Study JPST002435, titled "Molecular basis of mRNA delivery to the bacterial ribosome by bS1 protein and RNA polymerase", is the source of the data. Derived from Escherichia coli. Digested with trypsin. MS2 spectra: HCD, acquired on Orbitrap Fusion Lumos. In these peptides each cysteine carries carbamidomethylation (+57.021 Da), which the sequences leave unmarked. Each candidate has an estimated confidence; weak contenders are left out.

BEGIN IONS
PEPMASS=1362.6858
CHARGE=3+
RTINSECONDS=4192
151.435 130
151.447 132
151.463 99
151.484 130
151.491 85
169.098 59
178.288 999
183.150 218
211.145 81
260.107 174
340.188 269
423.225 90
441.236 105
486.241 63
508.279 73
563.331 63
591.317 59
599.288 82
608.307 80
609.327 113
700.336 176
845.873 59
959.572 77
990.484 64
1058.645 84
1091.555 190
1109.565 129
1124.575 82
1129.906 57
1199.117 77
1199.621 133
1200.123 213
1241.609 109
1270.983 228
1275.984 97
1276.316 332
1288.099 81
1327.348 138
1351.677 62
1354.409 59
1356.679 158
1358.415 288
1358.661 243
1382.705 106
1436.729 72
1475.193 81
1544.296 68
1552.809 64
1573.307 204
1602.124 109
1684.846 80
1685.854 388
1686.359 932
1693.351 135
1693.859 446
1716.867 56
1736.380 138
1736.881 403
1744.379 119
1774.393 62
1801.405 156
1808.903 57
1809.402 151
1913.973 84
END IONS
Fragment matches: y4+ 563.331 | y16++ 990.484 | y27++ 1544.296 | y30++ 1693.859 | y31++ 1744.379 | y32++ 1808.903 | y34++ 1913.973 | y34+++ 1276.316 | b2+ 260.107 | b5+ 599.288 | b6+ 700.336 | y30-H2O++ 1684.846 | parent-H2O+++ 1356.679 | y32++ isotope 1809.402
Ranking:
* VCPIETP[+15.9949]EGPNIGLINSLSVYAQTNEYGFLETPYRK	0.35
* anything else	0.65